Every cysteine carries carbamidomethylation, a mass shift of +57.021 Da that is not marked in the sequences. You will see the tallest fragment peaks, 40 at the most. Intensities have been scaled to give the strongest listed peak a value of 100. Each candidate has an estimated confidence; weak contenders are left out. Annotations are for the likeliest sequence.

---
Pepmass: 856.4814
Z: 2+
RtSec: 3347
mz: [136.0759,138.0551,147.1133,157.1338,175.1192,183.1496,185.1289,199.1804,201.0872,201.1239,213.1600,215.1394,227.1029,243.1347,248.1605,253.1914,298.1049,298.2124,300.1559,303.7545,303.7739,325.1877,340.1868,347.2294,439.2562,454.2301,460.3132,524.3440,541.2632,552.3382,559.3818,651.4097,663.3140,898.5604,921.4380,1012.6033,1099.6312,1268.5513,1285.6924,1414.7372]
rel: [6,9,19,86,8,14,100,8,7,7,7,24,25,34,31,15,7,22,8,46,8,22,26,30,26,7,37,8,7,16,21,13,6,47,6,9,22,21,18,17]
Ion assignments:
y1 147.1133
y2 248.1605
y3 347.2294
y4 460.3132
y5 559.3818
y8 898.5604
y9 1012.6033
y10 1099.6312
y12 1285.6924
y13 1414.7372
b2 185.1289
b3 298.2124
a2 157.1338
VT internal 201.1239
IV internal 213.1600
LE-CO internal 215.1394
PE internal 227.1029
LE internal 243.1347
LEG internal 300.1559
PEI internal 340.1868
PEIV internal 439.2562
NPEI internal 454.2301
PEIVI internal 552.3382
PEIVIV internal 651.4097
Putative peptide: ALLEGESNPEIVIVTK [very strong]
Molecular formula: C76H130N18O26; Intensity explained: 76%; Bonds covered: 11 of 15; Species: Equus caballus; Neutral mass: 1710.948 Da

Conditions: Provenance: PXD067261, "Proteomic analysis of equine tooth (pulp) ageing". The sample analysed here came from Equus caballus. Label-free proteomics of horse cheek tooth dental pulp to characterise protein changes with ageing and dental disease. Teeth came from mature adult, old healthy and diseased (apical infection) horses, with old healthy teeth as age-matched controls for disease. Sample details: material: dental pulp of cheek tooth; extract: guanidine hydrochloride extract. Enzyme used for proteolysis: trypsin. The mass spectrometer was Q Exactive HF.